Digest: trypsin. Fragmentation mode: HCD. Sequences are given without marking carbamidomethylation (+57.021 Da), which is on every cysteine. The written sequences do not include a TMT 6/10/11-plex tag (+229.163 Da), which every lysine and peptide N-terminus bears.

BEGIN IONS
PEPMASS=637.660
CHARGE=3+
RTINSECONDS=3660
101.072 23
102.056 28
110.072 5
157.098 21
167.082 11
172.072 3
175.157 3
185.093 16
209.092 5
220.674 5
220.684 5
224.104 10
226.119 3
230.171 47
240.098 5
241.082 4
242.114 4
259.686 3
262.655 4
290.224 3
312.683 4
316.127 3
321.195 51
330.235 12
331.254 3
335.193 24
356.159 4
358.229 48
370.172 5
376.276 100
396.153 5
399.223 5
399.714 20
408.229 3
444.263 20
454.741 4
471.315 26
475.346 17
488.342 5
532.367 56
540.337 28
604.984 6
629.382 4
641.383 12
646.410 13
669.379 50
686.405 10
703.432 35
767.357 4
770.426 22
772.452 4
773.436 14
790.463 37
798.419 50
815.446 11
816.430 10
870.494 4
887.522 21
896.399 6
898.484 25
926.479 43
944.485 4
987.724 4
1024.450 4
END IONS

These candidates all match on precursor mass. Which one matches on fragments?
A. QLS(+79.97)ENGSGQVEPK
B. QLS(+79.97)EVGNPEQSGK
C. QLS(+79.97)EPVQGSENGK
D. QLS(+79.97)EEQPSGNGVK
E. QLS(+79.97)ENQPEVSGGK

Selected: D, QLS(+79.97)EEQPSGNGVK.

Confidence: 0.99
Interpreted peaks: {"y1": 376.276, "y2": 475.346, "y3": 532.367, "y4": 646.410, "y5": 703.432, "y6": 790.463, "y7": 887.522, "y7++": 444.263, "b1": 358.229, "b2": 471.315, "b4": 767.357, "b5": 896.399, "b6": 1024.450, "y4-NH3": 629.382, "y5-NH3": 686.405, "y6-H2O": 772.452, "y6-NH3": 773.436, "y7-NH3": 870.494, "b3-H3PO4": 540.337, "b4-H3PO4": 669.379, "b5-H3PO4": 798.419, "b6-H3PO4": 926.479, "a1": 330.235, "internal GV": 157.098, "internal PS-H2O": 167.082, "internal GN": 172.072, "internal PS": 185.093, "internal PSG-H2O": 224.104, "internal QP": 226.119, "internal PSG": 242.114, "internal SGNG": 316.127, "internal PSGN": 356.159, "internal QPSG": 370.172, "imm. Q": 101.072, "imm. E": 102.056, "cleaved tag": 230.171}